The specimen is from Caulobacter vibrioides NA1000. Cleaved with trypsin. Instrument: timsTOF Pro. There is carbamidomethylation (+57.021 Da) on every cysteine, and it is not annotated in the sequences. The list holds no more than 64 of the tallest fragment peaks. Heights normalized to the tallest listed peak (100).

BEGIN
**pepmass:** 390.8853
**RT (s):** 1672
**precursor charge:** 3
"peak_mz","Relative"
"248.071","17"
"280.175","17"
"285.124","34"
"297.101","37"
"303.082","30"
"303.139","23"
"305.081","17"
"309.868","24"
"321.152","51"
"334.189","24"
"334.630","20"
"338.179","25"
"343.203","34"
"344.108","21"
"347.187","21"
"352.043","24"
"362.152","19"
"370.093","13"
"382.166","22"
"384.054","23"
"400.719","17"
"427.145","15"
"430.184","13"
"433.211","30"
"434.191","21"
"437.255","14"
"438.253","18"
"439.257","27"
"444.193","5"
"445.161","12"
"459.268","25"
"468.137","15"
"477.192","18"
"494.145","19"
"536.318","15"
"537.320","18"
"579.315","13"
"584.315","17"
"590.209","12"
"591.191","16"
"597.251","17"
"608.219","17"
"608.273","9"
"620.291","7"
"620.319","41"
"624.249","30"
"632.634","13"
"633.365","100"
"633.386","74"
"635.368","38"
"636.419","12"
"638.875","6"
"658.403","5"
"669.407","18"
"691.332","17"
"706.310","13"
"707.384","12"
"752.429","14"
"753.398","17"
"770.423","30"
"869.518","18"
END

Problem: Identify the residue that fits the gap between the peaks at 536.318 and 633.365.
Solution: Observed difference: 97.047. Matching residue: proline (P). Residue mass: 97.053.

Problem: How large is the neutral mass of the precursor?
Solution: 1169.634 Da, obtained as 3 × (m/z − 1.00728).

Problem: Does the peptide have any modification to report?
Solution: No, none.

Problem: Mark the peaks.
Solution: 338.179 -> y2 +YR | 536.318 -> y4 +VV | 633.365 -> y5 +P | 770.423 -> y6 +H | 321.152 -> y2-NH3 | 753.398 -> y6-NH3

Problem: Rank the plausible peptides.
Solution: FGPVHPVVYR
Reliability: 99%

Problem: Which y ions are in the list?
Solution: y2, y4, y5 and y6.

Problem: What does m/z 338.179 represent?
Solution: m/z 338.179 is assigned as y2, that is, the last 2 residues (YR), charge 1+.

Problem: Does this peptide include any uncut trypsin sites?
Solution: None were missed.

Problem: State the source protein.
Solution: Antitoxin SocA (socA, A0A0H3CCP8), residues 65 to 74.